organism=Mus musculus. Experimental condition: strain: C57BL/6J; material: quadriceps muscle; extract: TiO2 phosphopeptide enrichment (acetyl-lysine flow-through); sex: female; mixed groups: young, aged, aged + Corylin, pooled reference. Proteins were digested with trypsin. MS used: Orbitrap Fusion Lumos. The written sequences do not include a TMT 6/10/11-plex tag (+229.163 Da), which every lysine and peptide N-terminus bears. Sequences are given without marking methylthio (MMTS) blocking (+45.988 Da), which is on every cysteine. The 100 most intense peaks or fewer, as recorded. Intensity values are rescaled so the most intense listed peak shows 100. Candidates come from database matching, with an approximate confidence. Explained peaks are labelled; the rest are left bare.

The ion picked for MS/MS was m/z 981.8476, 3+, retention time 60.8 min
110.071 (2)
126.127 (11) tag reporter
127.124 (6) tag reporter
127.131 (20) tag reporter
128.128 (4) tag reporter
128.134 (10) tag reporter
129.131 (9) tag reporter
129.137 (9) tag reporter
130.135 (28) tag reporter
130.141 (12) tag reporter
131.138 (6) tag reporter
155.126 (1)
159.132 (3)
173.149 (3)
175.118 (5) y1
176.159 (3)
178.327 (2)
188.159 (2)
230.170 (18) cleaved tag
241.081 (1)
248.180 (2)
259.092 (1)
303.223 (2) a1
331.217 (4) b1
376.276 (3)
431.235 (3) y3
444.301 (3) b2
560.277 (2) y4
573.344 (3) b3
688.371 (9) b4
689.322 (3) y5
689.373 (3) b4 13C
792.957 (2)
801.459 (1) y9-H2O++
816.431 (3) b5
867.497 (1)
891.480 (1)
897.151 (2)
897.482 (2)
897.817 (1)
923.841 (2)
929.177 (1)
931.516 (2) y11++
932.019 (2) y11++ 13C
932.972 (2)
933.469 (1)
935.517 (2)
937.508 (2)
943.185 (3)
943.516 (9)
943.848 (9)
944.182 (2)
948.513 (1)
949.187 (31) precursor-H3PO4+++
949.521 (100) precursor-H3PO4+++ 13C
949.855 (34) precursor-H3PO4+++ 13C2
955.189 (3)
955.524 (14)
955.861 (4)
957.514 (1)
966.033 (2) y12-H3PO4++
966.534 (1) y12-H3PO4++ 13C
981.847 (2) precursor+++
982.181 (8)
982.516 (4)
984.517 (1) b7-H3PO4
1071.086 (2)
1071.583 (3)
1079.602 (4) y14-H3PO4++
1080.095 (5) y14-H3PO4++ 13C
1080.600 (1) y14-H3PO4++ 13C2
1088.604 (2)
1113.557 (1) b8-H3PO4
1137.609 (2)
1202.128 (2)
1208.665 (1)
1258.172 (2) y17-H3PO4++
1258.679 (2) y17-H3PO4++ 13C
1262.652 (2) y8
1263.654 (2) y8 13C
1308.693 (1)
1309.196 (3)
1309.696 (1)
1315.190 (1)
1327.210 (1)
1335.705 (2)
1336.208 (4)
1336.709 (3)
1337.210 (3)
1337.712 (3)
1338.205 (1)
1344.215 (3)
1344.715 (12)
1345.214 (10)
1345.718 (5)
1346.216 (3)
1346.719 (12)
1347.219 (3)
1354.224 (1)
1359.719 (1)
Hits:
- TLEDQVS[Phospho]ELKSKEEEQQR, almost certain
Monoisotopic mass: 2942.5206 Da
Precursor error: +0.1 ppm
Explained intensity: 66%
Backbone bonds with an ion: 11 of 17
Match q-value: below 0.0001